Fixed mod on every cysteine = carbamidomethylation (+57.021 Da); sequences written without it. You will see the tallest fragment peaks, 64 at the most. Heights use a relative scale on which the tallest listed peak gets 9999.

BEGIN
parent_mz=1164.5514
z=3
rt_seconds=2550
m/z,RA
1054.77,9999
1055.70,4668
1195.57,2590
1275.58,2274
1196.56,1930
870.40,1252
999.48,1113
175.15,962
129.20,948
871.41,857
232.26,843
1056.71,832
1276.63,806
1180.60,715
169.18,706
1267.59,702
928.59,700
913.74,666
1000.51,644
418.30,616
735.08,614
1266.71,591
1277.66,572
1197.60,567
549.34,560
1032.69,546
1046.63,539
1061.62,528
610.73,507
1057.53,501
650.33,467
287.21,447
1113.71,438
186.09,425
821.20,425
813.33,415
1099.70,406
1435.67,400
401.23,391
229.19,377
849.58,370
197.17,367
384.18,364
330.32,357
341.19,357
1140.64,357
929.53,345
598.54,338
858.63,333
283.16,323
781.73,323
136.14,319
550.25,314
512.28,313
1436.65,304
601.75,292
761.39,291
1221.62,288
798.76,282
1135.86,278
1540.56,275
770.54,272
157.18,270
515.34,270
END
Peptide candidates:
1) KGSASNNREIYFTATGQATNNAPVEGYTMWGR [near certain]
Modifications: none | Formula: C150H227N45O50S | Calculated monoisotopic mass: 3490.6324 Da | Share of listed intensity explained: 54% | Backbone bonds with an ion: 16 of 31 | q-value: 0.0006 | Stretches of unproven order: K1-G2, S3-N7, R8-T13, T15-G16, A18-N21, P23-V24
Fragment matches: 175.15 -> y1, 232.26 -> y2, 418.30 -> y3, 549.34 -> y4, 650.33 -> y5, 813.33 -> y6, 870.40 -> y7, 999.48 -> y8, 1195.57 -> y10, 1266.71 -> y11, 186.09 -> b2, 330.32 -> b7²⁺, 735.08 -> b13²⁺, 770.54 -> b14²⁺, 849.58 -> b16²⁺, 913.74 -> b17²⁺, 1113.71 -> b21²⁺, 157.18 -> y1-H2O, 401.23 -> y3-NH3, 1054.77 -> y20-NH3²⁺, 169.18 -> b2-NH3, 136.14 -> imm. Y, 871.41 -> y7+i, 1000.51 -> y8+i, 1196.56 -> y10+i

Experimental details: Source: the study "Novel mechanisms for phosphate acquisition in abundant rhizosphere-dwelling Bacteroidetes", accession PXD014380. Organism(s): Flavobacterium sp. 316. Conditions of this sample: strain: DSM2064 (UW101); treatment: phosphate deplete; dose: 50 µM KH2PO4; medium: Minimal A medium with glucose. The proteins had been digested by trypsin. Measured on Orbitrap Fusion ETD. Expect fragment mass errors of up to 0.5 m/z.